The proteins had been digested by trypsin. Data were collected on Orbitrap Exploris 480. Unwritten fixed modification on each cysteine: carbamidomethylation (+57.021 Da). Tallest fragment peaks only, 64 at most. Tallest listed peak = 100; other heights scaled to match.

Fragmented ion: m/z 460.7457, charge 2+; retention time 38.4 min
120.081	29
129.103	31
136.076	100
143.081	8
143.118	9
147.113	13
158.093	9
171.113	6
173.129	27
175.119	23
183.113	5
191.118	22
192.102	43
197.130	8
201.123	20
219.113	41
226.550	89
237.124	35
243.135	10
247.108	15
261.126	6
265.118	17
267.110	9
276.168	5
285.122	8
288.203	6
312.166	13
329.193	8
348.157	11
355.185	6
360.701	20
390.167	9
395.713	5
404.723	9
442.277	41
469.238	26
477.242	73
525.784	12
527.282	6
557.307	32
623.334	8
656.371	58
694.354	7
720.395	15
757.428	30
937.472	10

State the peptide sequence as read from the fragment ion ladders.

Converting the precursor at m/z 460.7457 (2+) to neutral mass gives 919.477 Da.

Reading the y ions from the C-terminus, with water plus a proton (19.018) as the start:
y1 175.119: +156.101 = R
y3 329.193: +154.074 = a gap consistent with G + P
y4 442.277: +113.084 = L/I
y5 557.307: +115.030 = D
y6 656.371: +99.064 = V
y7 757.428: +101.057 = T
Subtracting the last y ion from MH+: 163.06 = Y

That gives YTVDL[154.074]R; these steps do not settle the rest. Leu and Ile weigh the same, so both are written L.

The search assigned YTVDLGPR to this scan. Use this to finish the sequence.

154.074: GP, 154.074 by calculation
Total: 919.476 Da calculated, 919.477 Da from the precursor.

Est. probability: 99%
Interpreted peaks: immonium Y at 136.076; y1-NH3 at 158.093; y1 at 175.119; a2 at 237.124; b2-H2O at 247.108; b2 at 265.118; y3-NH3 at 312.166; y3 at 329.193; y4 at 442.277; y5 at 557.307; y6 at 656.371; y7 at 757.428